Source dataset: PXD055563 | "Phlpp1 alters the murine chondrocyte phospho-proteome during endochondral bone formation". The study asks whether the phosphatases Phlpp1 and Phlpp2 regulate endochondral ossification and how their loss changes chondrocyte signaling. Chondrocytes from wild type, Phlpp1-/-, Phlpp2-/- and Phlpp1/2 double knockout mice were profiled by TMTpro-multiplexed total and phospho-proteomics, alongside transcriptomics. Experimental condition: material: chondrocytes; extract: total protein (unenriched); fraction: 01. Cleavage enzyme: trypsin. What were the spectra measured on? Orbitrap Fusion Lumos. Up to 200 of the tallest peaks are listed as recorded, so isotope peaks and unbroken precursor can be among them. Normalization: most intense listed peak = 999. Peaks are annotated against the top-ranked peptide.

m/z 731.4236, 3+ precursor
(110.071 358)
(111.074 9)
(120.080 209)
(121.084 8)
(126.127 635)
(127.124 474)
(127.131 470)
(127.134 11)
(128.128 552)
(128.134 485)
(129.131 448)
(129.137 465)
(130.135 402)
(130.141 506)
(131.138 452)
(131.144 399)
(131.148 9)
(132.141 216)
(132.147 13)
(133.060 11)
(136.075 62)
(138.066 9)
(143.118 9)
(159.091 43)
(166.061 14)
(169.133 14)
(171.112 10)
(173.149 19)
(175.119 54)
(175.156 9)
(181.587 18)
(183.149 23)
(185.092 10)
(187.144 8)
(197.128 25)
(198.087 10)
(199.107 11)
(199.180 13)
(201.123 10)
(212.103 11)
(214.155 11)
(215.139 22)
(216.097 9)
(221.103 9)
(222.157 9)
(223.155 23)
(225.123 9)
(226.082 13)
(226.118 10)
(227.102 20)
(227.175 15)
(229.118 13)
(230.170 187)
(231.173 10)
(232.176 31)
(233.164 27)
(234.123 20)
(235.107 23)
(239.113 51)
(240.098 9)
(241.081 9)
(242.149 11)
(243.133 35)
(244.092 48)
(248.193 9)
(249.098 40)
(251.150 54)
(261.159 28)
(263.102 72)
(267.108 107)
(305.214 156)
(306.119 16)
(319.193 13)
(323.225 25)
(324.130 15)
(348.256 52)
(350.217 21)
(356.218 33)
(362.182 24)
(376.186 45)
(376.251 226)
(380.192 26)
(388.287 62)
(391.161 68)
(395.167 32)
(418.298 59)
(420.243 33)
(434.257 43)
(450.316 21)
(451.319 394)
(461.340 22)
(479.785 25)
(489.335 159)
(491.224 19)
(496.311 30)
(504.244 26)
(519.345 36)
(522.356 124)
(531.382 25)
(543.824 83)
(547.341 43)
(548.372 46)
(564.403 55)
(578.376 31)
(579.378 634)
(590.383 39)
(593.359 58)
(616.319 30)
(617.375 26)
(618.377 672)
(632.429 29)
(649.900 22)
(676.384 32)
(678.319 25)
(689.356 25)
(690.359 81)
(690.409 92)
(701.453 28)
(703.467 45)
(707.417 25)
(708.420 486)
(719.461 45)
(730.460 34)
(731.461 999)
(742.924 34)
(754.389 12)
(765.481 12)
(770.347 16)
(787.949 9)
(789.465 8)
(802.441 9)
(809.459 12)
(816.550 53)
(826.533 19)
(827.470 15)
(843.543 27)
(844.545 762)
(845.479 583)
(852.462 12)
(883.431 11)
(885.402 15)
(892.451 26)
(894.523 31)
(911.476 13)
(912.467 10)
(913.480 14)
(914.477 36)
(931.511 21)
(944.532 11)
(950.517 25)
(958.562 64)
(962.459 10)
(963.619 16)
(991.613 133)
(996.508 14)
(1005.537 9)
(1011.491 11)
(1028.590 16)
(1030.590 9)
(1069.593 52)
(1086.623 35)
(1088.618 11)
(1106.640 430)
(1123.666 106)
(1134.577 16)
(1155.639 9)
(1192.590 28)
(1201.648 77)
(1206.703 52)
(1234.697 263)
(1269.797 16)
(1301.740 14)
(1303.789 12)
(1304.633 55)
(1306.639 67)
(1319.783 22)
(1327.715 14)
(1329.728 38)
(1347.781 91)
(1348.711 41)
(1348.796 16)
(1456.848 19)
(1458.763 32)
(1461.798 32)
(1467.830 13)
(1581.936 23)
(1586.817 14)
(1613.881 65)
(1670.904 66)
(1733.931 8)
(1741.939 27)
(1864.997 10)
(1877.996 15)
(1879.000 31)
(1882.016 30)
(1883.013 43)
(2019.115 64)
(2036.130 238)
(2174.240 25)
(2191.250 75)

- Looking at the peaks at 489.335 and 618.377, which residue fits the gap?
  A difference of 129.042 is observed; it matches glutamate (E), residue mass 129.043.

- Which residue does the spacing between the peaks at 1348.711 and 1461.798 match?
  The difference is 113.087, which corresponds to leucine or isoleucine (L/I), residue mass 113.084.

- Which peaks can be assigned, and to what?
  b5 at 844.545; b3 at 618.377; reporter ion at 126.127; y3 at 579.378; y5 at 845.479; reporter ion at 128.128; reporter ion at 130.141; y4 at 708.420; reporter ion at 128.134; reporter ion at 127.124; reporter ion at 127.131; reporter ion at 129.137; reporter ion at 131.138; reporter ion at 129.131; b7 at 1106.640; reporter ion at 130.135; reporter ion at 131.144; y1 at 451.319; imm H at 110.071; b8 at 1234.697; b1 at 376.251; reporter ion at 132.141; imm F at 120.080; b2 at 489.335; tag ion at 305.214; b6 at 991.613; y2 at 522.356; int. HE at 267.108; y4-H2O at 690.409; b9 at 1347.781; y8 at 1201.648; int. FD at 263.102; int. FDQ at 391.161; b12 at 1670.904; b11 at 1613.881; y6 at 958.562; int. LH at 251.150; a5 at 816.550; y7-NH3 at 1069.593; a8 at 1206.703; a1 at 348.256; int. HE-CO at 239.113; int. DQ at 244.092; int. LFD at 376.186; y9 at 1348.711; int. HE-H2O at 249.098; a3 at 590.383; int. LE at 243.133; y7 at 1086.623; b10(2+) at 742.924; int. LEL at 356.218; y10 at 1461.798; int. HEGA at 395.167; int. LF at 261.159; b13 at 1741.939; int. LF-CO at 233.164; int. LFDQ at 504.244; int. LHE at 380.192; y6(2+) at 479.785; int. LHE-H2O at 362.182; int. FD-CO at 235.107; int. LH-CO at 223.155; a9 at 1319.783; a2 at 461.340; int. LE-CO at 215.139; b5-H2O at 826.533; b9 isotope at 1348.796; int. HEG-H2O at 306.119; a6 at 963.619; int. HEG at 324.130; int. LL at 227.175; y5-H2O at 827.470; reporter ion at 132.147; int. LL-CO at 199.180; y12(2+) at 852.462; int. QL-CO at 214.155; int. QL at 242.149; reporter ion at 127.134; imm H isotope at 111.074; int. LE-H2O at 225.123; int. DQ-CO at 216.097; reporter ion at 131.148; y11(2+) at 787.949; imm F isotope at 121.084

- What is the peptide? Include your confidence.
  [TMTpro]-ALELLFDQLHEGAK[TMTpro] (confidence 0.99)

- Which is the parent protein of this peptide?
  Protein-L-isoaspartate(D-aspartate) O-methyltransferase (Pcmt1, P23506), residues 68 to 81.